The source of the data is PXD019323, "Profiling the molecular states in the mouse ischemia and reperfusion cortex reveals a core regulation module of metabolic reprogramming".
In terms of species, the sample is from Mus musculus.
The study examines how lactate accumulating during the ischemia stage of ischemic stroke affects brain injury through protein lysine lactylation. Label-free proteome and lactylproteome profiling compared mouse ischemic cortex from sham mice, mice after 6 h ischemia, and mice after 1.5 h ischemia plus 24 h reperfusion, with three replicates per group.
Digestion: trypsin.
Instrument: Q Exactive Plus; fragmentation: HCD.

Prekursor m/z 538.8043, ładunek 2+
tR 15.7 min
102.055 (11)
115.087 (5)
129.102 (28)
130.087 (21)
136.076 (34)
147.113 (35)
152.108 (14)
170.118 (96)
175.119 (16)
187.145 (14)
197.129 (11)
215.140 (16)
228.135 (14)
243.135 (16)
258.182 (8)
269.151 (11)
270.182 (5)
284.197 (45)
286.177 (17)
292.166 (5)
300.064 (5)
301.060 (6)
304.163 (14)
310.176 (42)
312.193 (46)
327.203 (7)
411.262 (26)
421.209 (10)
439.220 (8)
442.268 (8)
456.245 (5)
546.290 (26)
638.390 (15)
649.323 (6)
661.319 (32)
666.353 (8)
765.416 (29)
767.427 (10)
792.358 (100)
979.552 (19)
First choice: PK(hib)VQVEYK
Confidence in the match: good
Modified residues: hydroxyisobutyrylation on K2; Formula: C50H81N11O15; Theoretical neutral mass: 1075.5914 Da; Intensity explained: 51%; Cleavages seen: 6 of 7; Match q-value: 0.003; Order taken from the database: Q4-V5
Peak identities: b2 312.193, a2 284.197, y2 310.176, y1 147.113, immonium Y 136.076, y6 765.416, y1-H2O 129.102, b3 411.262, y1-NH3 130.087, y7 979.552, b5 638.390, internal VQ 228.135, immonium E 102.055, b6 767.427, y3-H2O 421.209, internal K(hib)VQ 442.268, y5 666.353, y3 439.220, internal VQV 327.203, y5-NH3 649.323, internal VQVE 456.245, y2-H2O 292.166